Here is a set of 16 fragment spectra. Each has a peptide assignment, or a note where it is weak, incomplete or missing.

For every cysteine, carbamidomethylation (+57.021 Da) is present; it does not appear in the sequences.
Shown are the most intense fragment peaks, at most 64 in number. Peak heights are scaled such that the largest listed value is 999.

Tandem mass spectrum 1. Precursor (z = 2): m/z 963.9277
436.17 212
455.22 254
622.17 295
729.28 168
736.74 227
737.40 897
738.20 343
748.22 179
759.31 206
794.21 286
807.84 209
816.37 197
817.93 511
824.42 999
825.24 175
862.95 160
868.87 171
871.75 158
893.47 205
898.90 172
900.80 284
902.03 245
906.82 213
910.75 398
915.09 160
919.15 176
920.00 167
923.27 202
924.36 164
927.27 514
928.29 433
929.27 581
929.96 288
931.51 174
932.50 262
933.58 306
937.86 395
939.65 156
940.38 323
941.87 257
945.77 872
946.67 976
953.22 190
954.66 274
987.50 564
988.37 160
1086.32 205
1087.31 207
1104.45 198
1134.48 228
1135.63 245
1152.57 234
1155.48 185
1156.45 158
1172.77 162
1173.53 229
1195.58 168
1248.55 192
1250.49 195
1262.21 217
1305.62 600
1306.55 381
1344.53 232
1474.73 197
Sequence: YESNQGNFYSPSVGSYK, probability 90%
Chemical formula: C86H119N21O30
Calculated monoisotopic mass: 1925.8432 Da
Measured neutral mass: 1925.841 Da
Interpreted peaks:
824.42 y(8)
737.40 y(7)
1305.62 y(12)
987.50 y(9)
817.93 y(15)²⁺
1306.55 y(12) isotope
940.38 b(8)
622.17 b(5)
1173.53 b(10)-NH3
1134.48 y(10)
923.27 b(8)-NH3
1248.55 y(11)
825.24 y(8) isotope
988.37 y(9) isotope

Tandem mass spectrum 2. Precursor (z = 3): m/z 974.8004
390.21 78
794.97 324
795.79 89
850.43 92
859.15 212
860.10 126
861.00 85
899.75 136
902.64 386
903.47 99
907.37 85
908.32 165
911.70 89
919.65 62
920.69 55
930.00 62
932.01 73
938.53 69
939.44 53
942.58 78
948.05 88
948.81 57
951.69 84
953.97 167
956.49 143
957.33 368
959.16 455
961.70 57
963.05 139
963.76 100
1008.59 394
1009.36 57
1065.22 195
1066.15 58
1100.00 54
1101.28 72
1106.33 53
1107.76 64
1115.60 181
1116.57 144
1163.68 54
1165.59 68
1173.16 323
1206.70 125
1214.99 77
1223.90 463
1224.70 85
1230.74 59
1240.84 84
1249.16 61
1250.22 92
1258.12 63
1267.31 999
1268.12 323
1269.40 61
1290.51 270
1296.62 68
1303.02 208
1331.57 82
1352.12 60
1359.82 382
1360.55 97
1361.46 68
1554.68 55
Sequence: GM(+15.99)NASTDTLVLSQPWSVNSSTSNEKPR, probability 90%
Chemical formula: C121H196N36O46S
Calculated monoisotopic mass: 2921.3825 Da
Measured neutral mass: 2921.379 Da
Interpreted peaks:
1267.31 y(23)²⁺
1223.90 y(22)²⁺
959.16 y(17)²⁺
1008.59 y(18)²⁺
902.64 y(16)²⁺ or b(17)²⁺
1359.82 y(25)²⁺
794.97 y(14)²⁺
1173.16 y(21)²⁺
859.15 y(15)²⁺
1303.02 y(24)²⁺
1065.22 y(19)²⁺
1115.60 y(20)²⁺
1206.70 b(12)
907.37 b(9)
390.21 b(4)
1258.12 y(23)-H2O²⁺

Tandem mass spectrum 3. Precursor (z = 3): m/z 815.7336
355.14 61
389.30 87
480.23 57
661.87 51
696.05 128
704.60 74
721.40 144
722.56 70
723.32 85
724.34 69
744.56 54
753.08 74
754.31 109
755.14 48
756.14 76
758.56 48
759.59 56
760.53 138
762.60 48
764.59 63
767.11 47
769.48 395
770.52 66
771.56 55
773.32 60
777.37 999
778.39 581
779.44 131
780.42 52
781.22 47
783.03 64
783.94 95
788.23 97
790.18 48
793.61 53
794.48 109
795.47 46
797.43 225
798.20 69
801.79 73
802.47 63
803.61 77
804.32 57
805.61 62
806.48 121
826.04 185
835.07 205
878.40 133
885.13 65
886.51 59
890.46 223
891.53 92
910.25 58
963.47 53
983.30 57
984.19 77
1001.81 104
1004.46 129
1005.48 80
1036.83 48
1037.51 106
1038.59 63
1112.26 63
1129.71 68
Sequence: STLAADTDKTPYGSFIPLSGM(+15.99)EK, probability 90%
Chemical formula: C107H169N25O38S
Calculated monoisotopic mass: 2444.1781 Da
Measured neutral mass: 2444.179 Da
Interpreted peaks:
777.37 y(7)
769.48 b(15)-H2O²⁺
890.46 y(8)
835.07 b(16)²⁺
826.04 b(16)-H2O²⁺
721.40 y(13)²⁺
1004.46 b(10)
696.05 b(14)-H2O²⁺
1037.51 y(9)
1001.81 y(18)²⁺
891.53 y(8) isotope
389.30 y(7)²⁺
1005.48 b(10) isotope
1038.59 y(9) isotope
355.14 b(4)-H2O
480.23 y(4)

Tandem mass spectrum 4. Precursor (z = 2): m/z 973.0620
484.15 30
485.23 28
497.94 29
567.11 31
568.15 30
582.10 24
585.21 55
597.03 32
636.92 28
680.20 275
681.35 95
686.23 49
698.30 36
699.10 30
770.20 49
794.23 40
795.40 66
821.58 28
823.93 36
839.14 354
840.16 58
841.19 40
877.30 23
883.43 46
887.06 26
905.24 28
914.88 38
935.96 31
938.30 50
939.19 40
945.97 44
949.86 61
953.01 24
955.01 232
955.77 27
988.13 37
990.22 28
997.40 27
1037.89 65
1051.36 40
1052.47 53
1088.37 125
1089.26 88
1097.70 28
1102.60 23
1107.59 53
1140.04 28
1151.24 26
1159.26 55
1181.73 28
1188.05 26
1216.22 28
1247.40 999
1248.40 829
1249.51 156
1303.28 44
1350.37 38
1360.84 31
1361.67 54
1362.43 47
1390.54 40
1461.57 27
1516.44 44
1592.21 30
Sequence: ALGIETIPVLVGPFSYLR, probability 90%
Chemical formula: C93H149N21O24
Calculated monoisotopic mass: 1944.1084 Da
Measured neutral mass: 1944.109 Da
Interpreted peaks:
1247.40 y(11)
1248.40 y(11) isotope
839.14 y(7)
680.20 b(7)-H2O
1088.37 b(11)-H2O
681.35 b(7)-H2O isotope
1089.26 b(11)-H2O isotope
795.40 b(8)
840.16 y(7) isotope
585.21 b(6)
938.30 y(8)
1051.36 y(9)
698.30 b(7)
567.11 b(6)-H2O
484.15 b(5)
1461.57 y(13)

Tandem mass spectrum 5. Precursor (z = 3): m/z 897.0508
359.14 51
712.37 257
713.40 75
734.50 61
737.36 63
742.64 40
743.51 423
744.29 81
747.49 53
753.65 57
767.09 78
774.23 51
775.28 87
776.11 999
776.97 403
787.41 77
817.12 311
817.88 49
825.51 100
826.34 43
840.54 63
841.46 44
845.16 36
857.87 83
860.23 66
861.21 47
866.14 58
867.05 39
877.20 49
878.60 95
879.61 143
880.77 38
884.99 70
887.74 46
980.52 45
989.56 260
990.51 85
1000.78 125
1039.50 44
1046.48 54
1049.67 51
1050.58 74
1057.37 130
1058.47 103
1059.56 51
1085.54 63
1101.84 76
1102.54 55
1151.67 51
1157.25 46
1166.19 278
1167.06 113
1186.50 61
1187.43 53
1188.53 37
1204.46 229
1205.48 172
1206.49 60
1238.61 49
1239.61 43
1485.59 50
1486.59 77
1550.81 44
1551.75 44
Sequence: EGEDHFGWVFPSSEDEEPGAQPDK, probability 90%
Chemical formula: C118H161N29O44
Calculated monoisotopic mass: 2688.1252 Da
Measured neutral mass: 2688.131 Da
Interpreted peaks:
743.51 y(14)²⁺
817.12 y(15)²⁺
1166.19 b(21)²⁺
989.56 b(17)²⁺
712.37 y(7)
1204.46 b(10)
1205.48 b(10) isotope
1057.37 b(9)
1058.47 b(9) isotope
857.87 y(16)-NH3²⁺ or y(16)-H2O²⁺
1101.84 b(20)²⁺
713.40 y(7) isotope
860.23 b(15)²⁺
1085.54 y(10)
1186.50 b(10)-H2O
359.14 y(3)
1485.59 y(14)

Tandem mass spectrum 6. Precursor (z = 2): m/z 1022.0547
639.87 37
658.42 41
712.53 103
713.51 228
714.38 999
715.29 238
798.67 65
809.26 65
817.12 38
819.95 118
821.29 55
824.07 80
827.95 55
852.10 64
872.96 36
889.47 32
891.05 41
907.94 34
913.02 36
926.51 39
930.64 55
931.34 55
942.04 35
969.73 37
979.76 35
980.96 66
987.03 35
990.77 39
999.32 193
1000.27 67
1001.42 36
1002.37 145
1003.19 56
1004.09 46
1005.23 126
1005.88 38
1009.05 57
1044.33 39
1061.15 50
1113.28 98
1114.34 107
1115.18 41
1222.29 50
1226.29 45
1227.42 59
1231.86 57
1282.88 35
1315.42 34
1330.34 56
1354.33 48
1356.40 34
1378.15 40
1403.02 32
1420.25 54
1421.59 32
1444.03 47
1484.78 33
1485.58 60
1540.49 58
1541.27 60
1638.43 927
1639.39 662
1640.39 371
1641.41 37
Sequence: LYIIGEGALNPVDETPLTK, probability 90%
Chemical formula: C93H151N21O30
Calculated monoisotopic mass: 2042.0936 Da
Measured neutral mass: 2042.095 Da
Interpreted peaks:
999.32 y(9)
1113.28 y(10)
1000.27 y(9) isotope
1540.49 y(15)
1044.33 b(10)
817.12 b(8)

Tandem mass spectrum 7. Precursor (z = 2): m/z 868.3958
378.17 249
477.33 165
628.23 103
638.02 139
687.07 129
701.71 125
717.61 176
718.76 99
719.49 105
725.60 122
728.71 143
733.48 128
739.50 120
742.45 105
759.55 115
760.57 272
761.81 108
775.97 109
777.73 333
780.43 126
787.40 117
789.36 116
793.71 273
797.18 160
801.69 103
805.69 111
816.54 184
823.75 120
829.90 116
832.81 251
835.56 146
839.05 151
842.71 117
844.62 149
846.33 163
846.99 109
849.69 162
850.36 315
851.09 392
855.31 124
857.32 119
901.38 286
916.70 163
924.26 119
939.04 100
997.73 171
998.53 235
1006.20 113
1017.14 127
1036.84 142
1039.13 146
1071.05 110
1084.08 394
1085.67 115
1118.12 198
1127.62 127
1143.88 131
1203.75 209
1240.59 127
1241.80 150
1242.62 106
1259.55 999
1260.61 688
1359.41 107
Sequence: DYVVPNFYELQDAY, probability 90%
Chemical formula: C82H110N16O26
Calculated monoisotopic mass: 1734.7777 Da
Measured neutral mass: 1734.777 Da
Interpreted peaks:
1259.55 y(10)
1260.61 y(10) isotope
901.38 y(7)
378.17 b(3)
998.53 b(8)
477.33 b(4)
1240.59 b(10)
1127.62 b(9)

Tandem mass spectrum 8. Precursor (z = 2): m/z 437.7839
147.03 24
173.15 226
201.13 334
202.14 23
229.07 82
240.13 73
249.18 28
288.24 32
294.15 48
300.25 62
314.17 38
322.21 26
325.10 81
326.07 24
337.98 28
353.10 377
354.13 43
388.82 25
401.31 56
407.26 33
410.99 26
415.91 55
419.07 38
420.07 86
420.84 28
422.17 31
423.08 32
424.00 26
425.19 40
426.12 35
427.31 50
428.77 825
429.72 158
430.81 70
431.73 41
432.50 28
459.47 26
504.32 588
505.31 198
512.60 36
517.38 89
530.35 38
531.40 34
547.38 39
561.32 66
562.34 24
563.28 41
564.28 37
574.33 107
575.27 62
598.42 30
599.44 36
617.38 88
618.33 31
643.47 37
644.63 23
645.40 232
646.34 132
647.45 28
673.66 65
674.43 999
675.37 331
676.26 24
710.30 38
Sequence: TVLSTIIK, probability 80%; or another sequence or form, probability 20%
Measured neutral mass: 873.553 Da
Interpreted peaks:
674.43 y(6)
428.77 precursor-H2O²⁺
201.13 b(2)
675.37 y(6) isotope
173.15 a(2)
561.32 y(5)
401.31 b(4)
314.17 b(3)
147.03 y(1)
562.34 y(5) isotope

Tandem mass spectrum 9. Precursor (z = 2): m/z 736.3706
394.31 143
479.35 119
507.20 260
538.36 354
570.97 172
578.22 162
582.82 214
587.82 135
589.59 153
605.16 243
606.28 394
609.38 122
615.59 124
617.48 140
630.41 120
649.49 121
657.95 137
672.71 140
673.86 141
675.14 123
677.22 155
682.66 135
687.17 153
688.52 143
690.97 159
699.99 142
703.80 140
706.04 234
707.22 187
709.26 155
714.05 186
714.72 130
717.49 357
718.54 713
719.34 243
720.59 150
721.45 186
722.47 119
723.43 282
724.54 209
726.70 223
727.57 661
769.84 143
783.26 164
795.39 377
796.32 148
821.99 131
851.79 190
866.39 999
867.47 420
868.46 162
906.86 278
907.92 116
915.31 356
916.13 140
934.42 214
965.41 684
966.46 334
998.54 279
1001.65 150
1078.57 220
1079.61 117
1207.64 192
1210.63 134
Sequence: YTEIVADAAYIDK, probability 99%
Chemical formula: C67H102N14O23
Calculated monoisotopic mass: 1470.7242 Da
Measured neutral mass: 1470.727 Da
Interpreted peaks:
866.39 y(8)
965.41 y(9)
727.57 precursor-H2O²⁺
867.47 y(8) isotope
606.28 b(5)
795.39 y(7)
538.36 y(4)
966.46 y(9) isotope
507.20 b(4)
1078.57 y(10)
934.42 b(9)
1207.64 y(11)
578.22 a(5)
796.32 y(7) isotope
1210.63 b(11)
609.38 y(5)
1079.61 y(10) isotope

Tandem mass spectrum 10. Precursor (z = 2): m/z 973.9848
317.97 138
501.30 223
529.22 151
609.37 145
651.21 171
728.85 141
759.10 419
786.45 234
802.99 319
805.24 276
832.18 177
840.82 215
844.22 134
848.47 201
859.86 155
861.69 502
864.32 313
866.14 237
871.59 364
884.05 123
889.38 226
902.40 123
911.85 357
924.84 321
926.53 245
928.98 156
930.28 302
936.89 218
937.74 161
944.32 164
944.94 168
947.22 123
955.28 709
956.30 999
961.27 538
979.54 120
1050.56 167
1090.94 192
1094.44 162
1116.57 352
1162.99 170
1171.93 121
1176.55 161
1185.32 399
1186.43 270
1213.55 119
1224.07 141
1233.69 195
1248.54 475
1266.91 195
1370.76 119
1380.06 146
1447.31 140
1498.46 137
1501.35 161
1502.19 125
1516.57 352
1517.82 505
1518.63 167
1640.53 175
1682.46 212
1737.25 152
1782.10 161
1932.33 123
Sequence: (+42.01)-M(+15.99)QLPSFGDDLVNALNVR, probability 90%
Chemical formula: C84H135N23O28S
Calculated monoisotopic mass: 1945.9568 Da
Measured neutral mass: 1945.955 Da
Interpreted peaks:
759.10 y(14)²⁺
1185.32 y(11)
1516.57 y(14)
1186.43 y(11) isotope
501.30 y(4)
317.97 b(2)

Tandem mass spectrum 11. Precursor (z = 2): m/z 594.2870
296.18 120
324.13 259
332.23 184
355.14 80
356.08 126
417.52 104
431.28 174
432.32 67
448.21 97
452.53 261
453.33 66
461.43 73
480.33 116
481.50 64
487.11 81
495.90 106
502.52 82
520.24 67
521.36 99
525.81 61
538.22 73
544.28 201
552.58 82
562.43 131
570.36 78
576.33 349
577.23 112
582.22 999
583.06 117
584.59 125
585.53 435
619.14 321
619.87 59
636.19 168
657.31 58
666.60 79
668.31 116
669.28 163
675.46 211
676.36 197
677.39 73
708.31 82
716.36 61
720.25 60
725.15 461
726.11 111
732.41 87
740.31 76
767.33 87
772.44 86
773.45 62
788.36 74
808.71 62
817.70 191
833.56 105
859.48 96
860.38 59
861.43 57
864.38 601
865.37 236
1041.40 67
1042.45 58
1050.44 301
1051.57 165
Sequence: HWGVMEGPFK, probability 98%
Chemical formula: C56H78N14O13S
Calculated monoisotopic mass: 1186.5593 Da
Measured neutral mass: 1186.559 Da
Interpreted peaks:
864.38 y(8)
585.53 precursor-H2O²⁺
1050.44 y(9)
324.13 b(2)
865.37 y(8) isotope
431.28 y(4)-NH3
1051.57 y(9) isotope
296.18 a(2)
480.33 b(4)
521.36 b(9)²⁺
448.21 y(4)
708.31 y(6)
740.31 b(6)
432.32 y(4)-NH3 isotope
1041.40 b(9)
525.81 y(9)²⁺

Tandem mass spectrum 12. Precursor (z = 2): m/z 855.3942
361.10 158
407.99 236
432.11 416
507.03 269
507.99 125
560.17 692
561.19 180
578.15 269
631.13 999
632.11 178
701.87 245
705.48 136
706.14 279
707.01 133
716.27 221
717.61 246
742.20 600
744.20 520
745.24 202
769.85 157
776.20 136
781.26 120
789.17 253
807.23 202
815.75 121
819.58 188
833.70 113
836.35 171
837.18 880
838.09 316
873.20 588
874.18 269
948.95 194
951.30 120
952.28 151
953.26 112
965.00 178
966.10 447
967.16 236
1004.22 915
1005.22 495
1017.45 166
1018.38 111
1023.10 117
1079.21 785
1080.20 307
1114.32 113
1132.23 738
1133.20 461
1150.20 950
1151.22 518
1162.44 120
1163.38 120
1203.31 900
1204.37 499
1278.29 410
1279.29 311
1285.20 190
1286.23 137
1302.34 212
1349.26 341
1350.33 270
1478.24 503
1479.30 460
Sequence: DYEVAQMELAQAEGR, probability 99%
Chemical formula: C71H112N20O27S
Calculated monoisotopic mass: 1708.7726 Da
Measured neutral mass: 1708.774 Da
Interpreted peaks:
631.13 y(6)
1150.20 b(10)
1004.22 y(9)
1203.31 y(11)
837.18 b(7)
1079.21 b(9)
1132.23 y(10)
560.17 y(5)
873.20 y(8)
744.20 y(7)
1151.22 b(10) isotope
1478.24 b(13)
1204.37 y(11) isotope
1005.22 y(9) isotope
1133.20 y(10) isotope
1479.30 b(13) isotope
966.10 b(8)
432.11 y(4)
1278.29 b(11)
1349.26 b(12)
838.09 b(7) isotope
1279.29 b(11) isotope
1080.20 b(9) isotope
706.14 b(6)
1350.33 b(12) isotope
507.03 b(4)
578.15 b(5)
874.18 y(8) isotope
967.16 b(8) isotope
407.99 b(3)
716.27 y(13)²⁺
1302.34 y(12)
745.24 y(7) isotope
561.19 y(5) isotope
632.11 y(6) isotope
361.10 y(3)
707.01 b(6) isotope
1114.32 y(10)-H2O

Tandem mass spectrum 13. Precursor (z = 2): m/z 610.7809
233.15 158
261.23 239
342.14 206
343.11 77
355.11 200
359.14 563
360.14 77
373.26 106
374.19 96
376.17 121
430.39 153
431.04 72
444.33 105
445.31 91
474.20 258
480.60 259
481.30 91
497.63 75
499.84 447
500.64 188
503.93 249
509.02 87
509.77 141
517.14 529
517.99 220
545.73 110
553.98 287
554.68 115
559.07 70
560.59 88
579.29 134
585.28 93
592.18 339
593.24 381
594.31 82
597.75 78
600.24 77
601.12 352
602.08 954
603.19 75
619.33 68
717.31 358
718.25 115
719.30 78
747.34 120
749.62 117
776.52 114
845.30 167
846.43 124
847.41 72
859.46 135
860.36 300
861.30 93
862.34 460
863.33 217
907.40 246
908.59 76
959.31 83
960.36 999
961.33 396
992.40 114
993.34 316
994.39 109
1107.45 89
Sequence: LFDQDQDPSR, probability 99%
Chemical formula: C51H77N15O20
Calculated monoisotopic mass: 1219.5469 Da
Measured neutral mass: 1219.547 Da
Interpreted peaks:
960.36 y(8)
602.08 precursor-H2O²⁺
359.14 y(3)
862.34 b(7)
961.33 y(8) isotope
717.31 y(6)
474.20 y(4)
261.23 b(2)
863.33 b(7) isotope
342.14 y(3)-NH3
845.30 y(7)
233.15 a(2)
376.17 b(3)
747.34 b(6)
718.25 y(6) isotope
1107.45 y(9)
959.31 b(8)
360.14 y(3) isotope
619.33 b(5)

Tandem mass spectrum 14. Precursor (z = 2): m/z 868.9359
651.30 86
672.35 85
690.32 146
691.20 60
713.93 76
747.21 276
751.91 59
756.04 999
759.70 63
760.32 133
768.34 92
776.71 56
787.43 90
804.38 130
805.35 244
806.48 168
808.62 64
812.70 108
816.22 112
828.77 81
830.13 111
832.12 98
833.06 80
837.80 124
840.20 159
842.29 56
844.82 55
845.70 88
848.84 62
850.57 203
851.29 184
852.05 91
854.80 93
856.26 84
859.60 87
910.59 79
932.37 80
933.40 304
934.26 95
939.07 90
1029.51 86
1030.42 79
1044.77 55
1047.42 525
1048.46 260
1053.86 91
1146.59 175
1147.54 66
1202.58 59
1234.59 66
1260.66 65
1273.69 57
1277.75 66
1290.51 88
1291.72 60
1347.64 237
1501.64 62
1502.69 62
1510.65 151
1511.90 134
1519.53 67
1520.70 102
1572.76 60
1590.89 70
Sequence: IIYGGSVNGANCAELAK, probability 99%
Chemical formula: C74H121N21O25S
Calculated monoisotopic mass: 1735.8563 Da
Measured neutral mass: 1735.857 Da
Interpreted peaks:
756.04 y(15)²⁺
1047.42 y(10)
933.40 y(9)
1048.46 y(10) isotope
805.35 y(7)
1347.64 y(14)
1146.59 y(11)
1510.65 y(15)
690.32 b(7)
804.38 b(8)
934.26 y(9) isotope
787.43 b(8)-NH3 or y(7)-H2O
1290.51 y(13)
1029.51 b(11)-NH3 or y(10)-H2O
672.35 b(7)-H2O
932.37 b(10)
1519.53 b(15)
1147.54 y(11) isotope
1260.66 b(13)-NH3
1501.64 b(15)-H2O
1572.76 b(16)-H2O
1273.69 y(13)-NH3

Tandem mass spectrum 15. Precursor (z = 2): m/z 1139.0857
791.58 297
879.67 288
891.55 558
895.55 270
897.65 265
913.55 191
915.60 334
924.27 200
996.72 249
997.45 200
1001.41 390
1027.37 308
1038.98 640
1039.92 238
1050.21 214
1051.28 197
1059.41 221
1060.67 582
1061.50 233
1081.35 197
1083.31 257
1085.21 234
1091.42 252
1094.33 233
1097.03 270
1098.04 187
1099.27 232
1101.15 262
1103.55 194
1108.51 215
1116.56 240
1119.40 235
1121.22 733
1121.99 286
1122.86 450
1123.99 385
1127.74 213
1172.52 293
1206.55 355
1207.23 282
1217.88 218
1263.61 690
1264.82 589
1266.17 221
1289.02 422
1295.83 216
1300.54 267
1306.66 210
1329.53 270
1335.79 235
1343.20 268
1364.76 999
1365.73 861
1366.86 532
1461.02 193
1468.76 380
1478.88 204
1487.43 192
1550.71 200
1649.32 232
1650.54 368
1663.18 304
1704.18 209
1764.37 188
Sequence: ASLQDLATLTGGQLVSEELGM(+15.99)K, probability 60%; or another sequence or form, probability 40%
Measured neutral mass: 2276.157 Da
Interpreted peaks:
1364.76 y(13)
1365.73 y(13) isotope
1263.61 y(12)
1468.76 b(15)
1206.55 y(11)
895.55 b(9)-H2O
997.45 b(10)-NH3
1103.55 y(21)²⁺
913.55 b(9)

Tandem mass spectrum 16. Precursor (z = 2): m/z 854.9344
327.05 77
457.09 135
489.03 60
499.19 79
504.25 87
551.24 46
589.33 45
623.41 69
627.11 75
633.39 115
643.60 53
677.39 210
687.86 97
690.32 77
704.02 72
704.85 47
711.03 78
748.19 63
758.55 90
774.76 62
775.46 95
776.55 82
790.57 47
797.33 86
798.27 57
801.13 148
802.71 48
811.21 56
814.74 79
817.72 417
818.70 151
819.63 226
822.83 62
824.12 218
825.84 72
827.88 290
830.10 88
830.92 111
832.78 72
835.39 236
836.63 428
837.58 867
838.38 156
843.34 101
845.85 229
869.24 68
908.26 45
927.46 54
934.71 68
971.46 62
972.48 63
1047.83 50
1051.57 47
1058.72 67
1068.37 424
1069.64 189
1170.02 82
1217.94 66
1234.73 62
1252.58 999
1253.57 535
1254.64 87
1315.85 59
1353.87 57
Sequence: LNQTPSPPVAAEQGSGR, probability 99%
Chemical formula: C71H117N23O26
Calculated monoisotopic mass: 1707.8540 Da
Measured neutral mass: 1707.854 Da
Interpreted peaks:
1252.58 y(13)
1253.57 y(13) isotope
1068.37 y(11)
835.39 b(8)
845.85 precursor-H2O²⁺
677.39 y(14)²⁺
457.09 b(4)
633.39 y(6)
775.46 y(8)
504.25 y(5)
623.41 b(6)-H2O
1058.72 b(11)-H2O
1234.73 y(13)-H2O
971.46 y(10)
1051.57 y(11)-NH3

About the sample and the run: This sample is of Ceratopteris richardii origin. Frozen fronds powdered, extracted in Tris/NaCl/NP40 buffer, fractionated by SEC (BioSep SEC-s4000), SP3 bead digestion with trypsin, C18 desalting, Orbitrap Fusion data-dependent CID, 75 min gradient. Digested with trypsin. Instrument for these spectra: Orbitrap Fusion. Expect fragment mass errors of up to 0.5 m/z.